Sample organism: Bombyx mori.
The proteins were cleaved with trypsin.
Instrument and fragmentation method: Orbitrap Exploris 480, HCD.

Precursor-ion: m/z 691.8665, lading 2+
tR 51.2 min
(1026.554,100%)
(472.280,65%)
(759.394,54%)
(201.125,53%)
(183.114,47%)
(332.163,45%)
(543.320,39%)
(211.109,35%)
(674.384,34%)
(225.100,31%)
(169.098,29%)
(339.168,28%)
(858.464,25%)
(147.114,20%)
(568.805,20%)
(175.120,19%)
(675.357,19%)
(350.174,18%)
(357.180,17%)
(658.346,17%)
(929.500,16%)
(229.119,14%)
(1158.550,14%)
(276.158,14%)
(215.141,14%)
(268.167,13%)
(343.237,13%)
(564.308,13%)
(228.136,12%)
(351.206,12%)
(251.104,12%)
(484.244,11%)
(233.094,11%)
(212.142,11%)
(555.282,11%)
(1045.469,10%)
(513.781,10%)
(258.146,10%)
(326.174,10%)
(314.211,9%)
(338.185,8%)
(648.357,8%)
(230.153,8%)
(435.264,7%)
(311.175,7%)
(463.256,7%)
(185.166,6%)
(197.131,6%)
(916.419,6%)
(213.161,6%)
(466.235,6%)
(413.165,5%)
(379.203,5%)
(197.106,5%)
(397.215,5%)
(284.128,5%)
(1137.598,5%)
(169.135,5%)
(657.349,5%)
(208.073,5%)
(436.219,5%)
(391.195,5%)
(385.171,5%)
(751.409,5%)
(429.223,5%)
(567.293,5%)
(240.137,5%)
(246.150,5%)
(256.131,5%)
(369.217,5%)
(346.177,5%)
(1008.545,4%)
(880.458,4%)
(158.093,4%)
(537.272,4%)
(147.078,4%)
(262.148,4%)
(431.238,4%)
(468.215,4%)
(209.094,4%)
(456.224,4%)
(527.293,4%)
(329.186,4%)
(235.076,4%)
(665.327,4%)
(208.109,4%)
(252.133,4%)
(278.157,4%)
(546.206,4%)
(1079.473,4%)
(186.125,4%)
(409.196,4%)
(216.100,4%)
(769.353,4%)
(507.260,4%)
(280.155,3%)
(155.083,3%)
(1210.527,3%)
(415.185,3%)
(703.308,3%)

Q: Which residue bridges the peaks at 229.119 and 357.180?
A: For a gap of 128.061, the match is glutamine (Q), with residue mass 128.059.

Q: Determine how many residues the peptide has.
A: Residues: 13.

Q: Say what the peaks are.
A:
- y1 +K, 147.114
- y2 +E, 276.158
- y4 +PV, 472.280
- y5 +A, 543.320
- y6 +D, 658.346
- y7 +T, 759.394
- y8 +V, 858.464
- y9 +A, 929.500
- y10 +P, 1026.554
- y10 2+, 513.781
- b2 +EV, 229.119
- b3 +Q, 357.180
- y2-H2O, 258.146
- y10-H2O, 1008.545
- y11-NH3, 1137.598
- y11-H2O 2+, 568.805
- b2-H2O, 211.109
- b3-H2O, 339.168
- b4-H2O, 436.219
- b5-H2O, 507.260
- a2, 201.125
- a3, 329.186
- internal PA, 169.098
- internal PV-CO, 169.135
- internal PV, 197.131
- internal VQ, 228.136
- internal PAV, 268.167
- internal DAP, 284.128
- internal PVE, 326.174
- internal PAVT, 369.217
- internal APVE, 397.215
- internal PAVTD, 484.244
- internal PAVTDA, 555.282

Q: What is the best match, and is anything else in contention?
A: EVQPAVTDAPVEK
Match probability: 99%